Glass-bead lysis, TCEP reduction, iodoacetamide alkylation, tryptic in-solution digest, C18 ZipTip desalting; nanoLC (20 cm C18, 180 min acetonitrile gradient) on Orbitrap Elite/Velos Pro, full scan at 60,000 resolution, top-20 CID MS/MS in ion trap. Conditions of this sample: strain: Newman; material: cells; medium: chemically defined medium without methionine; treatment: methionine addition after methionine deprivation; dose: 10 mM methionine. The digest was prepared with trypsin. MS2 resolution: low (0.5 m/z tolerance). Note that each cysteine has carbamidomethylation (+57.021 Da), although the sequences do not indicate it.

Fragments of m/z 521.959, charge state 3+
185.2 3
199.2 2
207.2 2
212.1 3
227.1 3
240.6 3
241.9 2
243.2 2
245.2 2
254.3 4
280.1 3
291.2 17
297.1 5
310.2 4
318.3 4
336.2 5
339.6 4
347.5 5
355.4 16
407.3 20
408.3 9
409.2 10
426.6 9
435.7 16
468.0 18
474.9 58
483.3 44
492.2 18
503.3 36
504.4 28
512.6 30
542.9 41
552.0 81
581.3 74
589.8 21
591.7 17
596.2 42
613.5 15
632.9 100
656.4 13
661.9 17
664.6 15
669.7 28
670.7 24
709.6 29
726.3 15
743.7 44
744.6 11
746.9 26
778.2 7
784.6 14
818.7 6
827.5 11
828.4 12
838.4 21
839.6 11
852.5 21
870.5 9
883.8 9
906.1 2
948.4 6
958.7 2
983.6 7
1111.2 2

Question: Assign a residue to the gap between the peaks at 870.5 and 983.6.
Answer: For a gap of 113.1, the match is leucine or isoleucine (L/I), with residue mass 113.1.

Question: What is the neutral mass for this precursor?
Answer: With 1.00728 as the proton mass, (m/z − 1.00728) × 3 = 1562.855 Da.

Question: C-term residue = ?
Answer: Arginine (R).

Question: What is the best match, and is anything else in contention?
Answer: ILEGQDITLPELGR(+10)
Est. probability: 99%
Other possibilities: none

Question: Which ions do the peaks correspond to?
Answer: 185.2 (y1) | 355.4 (y3) | 581.3 (y5) | 291.2 (y5^2+) | 512.6 (y9^2+) | 669.7 (y12^2+) | 726.3 (y13^2+) | 227.1 (b2) | 656.4 (b6) | 870.5 (b8) | 435.7 (b8^2+) | 983.6 (b9) | 492.2 (b9^2+) | 661.9 (b12^2+) | 503.3 (y9-18^2+) | 426.6 (b8-18^2+) | 483.3 (b9-18^2+) | 199.2 (a2)

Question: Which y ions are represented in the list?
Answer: y1, y3, y5, y9, y12 and y13.

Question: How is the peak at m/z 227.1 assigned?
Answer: Peak at m/z 227.1, assigned b2: the first 2 residues (IL), charge 1+.

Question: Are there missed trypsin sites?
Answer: Zero missed sites.